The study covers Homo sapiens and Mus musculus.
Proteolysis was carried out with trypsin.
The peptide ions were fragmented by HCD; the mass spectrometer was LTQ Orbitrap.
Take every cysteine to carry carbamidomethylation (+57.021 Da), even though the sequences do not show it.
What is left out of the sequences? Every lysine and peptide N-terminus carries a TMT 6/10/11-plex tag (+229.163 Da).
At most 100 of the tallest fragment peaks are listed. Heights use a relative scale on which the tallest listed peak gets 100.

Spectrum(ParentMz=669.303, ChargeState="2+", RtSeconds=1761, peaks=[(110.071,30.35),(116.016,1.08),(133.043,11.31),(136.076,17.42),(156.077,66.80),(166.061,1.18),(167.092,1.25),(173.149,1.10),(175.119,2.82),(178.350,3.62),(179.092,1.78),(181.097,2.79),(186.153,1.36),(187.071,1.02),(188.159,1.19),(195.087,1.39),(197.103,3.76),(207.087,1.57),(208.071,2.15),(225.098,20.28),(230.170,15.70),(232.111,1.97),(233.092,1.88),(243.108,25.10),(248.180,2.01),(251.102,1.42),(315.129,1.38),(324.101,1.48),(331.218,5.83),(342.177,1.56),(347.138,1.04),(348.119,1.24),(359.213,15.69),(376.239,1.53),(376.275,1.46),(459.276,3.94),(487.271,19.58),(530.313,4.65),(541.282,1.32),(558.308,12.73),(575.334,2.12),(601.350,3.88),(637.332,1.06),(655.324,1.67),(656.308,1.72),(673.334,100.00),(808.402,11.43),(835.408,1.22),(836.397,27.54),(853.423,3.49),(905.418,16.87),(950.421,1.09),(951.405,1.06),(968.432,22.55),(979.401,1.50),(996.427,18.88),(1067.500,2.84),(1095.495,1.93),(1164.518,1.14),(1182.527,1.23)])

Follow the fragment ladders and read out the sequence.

The precursor ion at m/z 669.303 carries charge 2+, so its neutral mass is 1336.591 Da.

y series, reading in from the C-terminus, initial value water plus a proton (19.018):
y1 156.077: +137.059 = H
y2 243.108: +87.031 = S
y3 342.177: +99.069 = V
y 979.401: +637.224 = an open gap
From: last y ion; to: whole peptide (MH+); difference: 358.20 = E with the terminal +229.16

The b-ion series, read from the N-terminus, with a start of 1.007 (one proton):
b1 359.213: +358.206 = E with the terminal +229.16
b2 487.271: +128.058 = Q
b3 558.308: +71.037 = A
b4 673.334: +115.026 = D
b5 836.397: +163.063 = Y
b6 996.427: +160.030 = C(+57.02)
b7 1095.495: +99.068 = V
b8 1182.527: +87.032 = S
From the last b ion up to MH+ less water: 137.06 = H

The peptide comes out as EQADYCVSH, calculated mass 1336.592 Da.

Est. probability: 0.99
Identified fragments:
imm. H	110.07
imm. C(cam)	133.04
imm. Y	136.08
y1	156.08
int(AD)	187.07
y2-H2O	225.10
tag ion	230.17
y2	243.11
int(QAD)	315.13
int(YC)	324.10
a1	331.22
y3	342.18
int(CVS)	347.14
b1	359.21
a2	459.28
b2	487.27
a3	530.31
b3-NH3	541.28
b3	558.31
b4-H2O	655.32
b4-NH3	656.31
b4	673.33
a5	808.40
b5	836.40
a6	968.43
y8	979.40
b6	996.43
a7	1067.50
b7	1095.50
b8-H2O	1164.52
b8	1182.53